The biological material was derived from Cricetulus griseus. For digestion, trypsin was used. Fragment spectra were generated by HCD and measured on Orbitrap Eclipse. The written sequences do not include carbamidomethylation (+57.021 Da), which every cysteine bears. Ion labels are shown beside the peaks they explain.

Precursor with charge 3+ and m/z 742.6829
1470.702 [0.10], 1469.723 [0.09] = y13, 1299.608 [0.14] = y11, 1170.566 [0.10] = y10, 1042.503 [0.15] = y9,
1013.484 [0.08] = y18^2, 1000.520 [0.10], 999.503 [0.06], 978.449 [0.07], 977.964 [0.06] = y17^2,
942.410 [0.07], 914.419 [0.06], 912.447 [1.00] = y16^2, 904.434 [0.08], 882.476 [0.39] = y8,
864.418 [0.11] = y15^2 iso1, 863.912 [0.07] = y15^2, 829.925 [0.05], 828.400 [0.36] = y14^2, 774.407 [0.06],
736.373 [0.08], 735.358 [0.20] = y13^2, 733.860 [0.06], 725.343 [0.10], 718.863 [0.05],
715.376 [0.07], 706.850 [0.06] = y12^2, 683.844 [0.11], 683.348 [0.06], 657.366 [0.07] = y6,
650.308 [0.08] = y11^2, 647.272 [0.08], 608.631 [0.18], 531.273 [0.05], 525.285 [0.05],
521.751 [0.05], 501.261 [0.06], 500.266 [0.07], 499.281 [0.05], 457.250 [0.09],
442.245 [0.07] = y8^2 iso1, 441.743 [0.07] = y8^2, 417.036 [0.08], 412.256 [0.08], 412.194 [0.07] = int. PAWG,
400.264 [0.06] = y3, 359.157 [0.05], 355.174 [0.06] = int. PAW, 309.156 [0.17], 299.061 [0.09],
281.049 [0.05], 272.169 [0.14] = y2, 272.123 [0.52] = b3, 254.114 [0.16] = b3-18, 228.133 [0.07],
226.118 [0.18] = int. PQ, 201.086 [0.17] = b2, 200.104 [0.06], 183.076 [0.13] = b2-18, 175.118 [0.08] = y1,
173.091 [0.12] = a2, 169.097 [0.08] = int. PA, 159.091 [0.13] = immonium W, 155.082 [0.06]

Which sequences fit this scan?
EAAMPAWGLEQCPQGAEKPR (99%)

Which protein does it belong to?
Protein CUSTOS (CUNH12orf43, A0A9J7FZM6), residues 29 to 48.

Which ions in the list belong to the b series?
b2 and b3.